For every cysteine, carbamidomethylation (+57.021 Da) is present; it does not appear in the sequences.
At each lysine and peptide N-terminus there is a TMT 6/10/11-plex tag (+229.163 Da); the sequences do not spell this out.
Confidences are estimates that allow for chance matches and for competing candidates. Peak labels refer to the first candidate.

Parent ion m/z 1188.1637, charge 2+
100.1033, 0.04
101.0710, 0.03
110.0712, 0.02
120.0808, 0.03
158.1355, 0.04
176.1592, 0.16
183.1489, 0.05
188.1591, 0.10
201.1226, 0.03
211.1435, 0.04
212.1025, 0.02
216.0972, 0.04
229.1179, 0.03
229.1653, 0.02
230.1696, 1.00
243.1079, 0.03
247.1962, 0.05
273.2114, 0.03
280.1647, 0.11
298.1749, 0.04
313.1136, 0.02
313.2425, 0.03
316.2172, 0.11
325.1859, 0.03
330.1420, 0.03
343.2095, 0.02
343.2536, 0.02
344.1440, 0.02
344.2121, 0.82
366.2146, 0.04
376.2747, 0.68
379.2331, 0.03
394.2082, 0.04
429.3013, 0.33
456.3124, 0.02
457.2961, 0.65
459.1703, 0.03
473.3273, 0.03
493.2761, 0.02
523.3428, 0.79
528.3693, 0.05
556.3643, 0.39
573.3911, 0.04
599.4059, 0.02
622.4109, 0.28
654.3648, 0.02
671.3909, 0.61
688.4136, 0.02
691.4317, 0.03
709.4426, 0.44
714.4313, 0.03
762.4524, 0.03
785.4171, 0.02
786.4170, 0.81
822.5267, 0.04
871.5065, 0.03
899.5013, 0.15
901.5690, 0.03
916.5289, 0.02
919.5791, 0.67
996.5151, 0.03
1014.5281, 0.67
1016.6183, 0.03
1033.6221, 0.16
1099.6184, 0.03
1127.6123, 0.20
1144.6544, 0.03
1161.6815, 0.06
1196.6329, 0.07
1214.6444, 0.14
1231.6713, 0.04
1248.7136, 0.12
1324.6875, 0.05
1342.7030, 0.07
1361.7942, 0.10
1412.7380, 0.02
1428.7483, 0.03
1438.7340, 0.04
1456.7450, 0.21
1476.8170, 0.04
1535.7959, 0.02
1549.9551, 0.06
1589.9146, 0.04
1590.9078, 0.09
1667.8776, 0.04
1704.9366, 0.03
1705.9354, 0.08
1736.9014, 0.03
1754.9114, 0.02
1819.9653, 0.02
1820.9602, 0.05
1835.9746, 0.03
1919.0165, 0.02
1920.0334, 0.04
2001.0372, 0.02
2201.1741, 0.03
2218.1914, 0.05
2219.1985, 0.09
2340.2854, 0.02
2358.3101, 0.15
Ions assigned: whole tag 230.1696, b1 344.2121, b5 786.4170, y2 523.3428, y1 376.2747, b7 1014.5281, y6 919.5791, b2 457.2961, b4 671.3909, y4 709.4426, b3 556.3643, a2 429.3013, y3 622.4109, b11 1456.7450, b8 1127.6123, y7 1033.6221, b6 899.5013, b9 1214.6444, y9 1248.7136, a1 316.2172, internal PLS-H2O 280.1647, y10 1361.7942, b9-H2O 1196.6329, b10 1342.7030, y8 1161.6815, a3 528.3693, b10-H2O 1324.6875, y14 isotope 1820.9602, internal PL-CO 183.1489, internal PLS 298.1749, y5 822.5267, y11 1476.8170, y15 isotope 1920.0334, internal SQ 216.0972, y12 1589.9146, internal PL 211.1435, b11-H2O 1438.7340, internal DDLD 459.1703, immonium F 120.0808, internal QN 243.1079, y13 1704.9366, y4-H2O 691.4317, internal NPL 325.1859, y6-H2O 901.5690, a11 1428.7483, b7-H2O 996.5151, y8-NH3 1144.6544, a6 871.5065, immonium Q 101.0710, a8 1099.6184, internal LS 201.1226, b14-NH3 1736.9014, internal SQN 330.1420, internal DL 229.1179, b4-NH3 654.3648, y14 1819.9653, b12-H2O 1535.7959, internal DDL 344.1440, internal NP 212.1025, y15 1919.0165
Top candidate: NIVDDLDLSQNPLSVFK - 99%
Molecular formula: C101[13C]8H177N23[15N]2O33
Mass error: -0.9 ppm
Matched intensity: 86%
Bonds covered: 16 of 16
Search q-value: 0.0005
Measured neutral mass: 2374.313 Da
Order not fixed by the main ion series: none

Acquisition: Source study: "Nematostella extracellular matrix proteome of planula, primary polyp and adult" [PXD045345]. The biological material was derived from Nematostella vectensis. Sample details: material: decellularized mesoglea (extracellular matrix). The proteins had been digested by trypsin. Spectra from Q Exactive.